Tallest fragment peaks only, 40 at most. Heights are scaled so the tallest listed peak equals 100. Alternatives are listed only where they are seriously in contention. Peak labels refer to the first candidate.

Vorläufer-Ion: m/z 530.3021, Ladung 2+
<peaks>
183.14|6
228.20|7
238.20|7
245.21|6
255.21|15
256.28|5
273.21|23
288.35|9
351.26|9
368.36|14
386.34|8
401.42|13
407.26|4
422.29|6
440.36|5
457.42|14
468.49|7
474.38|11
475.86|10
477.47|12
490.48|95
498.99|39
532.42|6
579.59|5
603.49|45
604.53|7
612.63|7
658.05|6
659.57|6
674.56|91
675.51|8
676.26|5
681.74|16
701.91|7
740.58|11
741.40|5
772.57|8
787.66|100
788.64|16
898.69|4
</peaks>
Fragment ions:
y2	288.35
y3	401.42
y4	532.42
y5	603.49
y6	674.56
y7	787.66
b2	273.21
b3	386.34
b4	457.42
b6	659.57
b7	772.57
b2-H2O	255.21
b3-H2O	368.36
b4-NH3	440.36
a2	245.21
y5+i	604.53
y6+i	675.51
y7+i	788.64
Interpretation: (cam)-NTLAAMLIR
How sure: 65%
Not ruled out: another sequence or form, probability 35%

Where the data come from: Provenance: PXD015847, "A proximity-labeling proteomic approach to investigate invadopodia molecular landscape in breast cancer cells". The sample was sourced from Homo sapiens. Recorded for this sample: strain: MDA-MB-231; material: cells; extract: avidin pulldown of biotinylated proteins. Cleaved with trypsin. The experiment used LTQ Orbitrap Velos as its mass spectrometer. The fragment scans are low resolution (about ±0.5 m/z).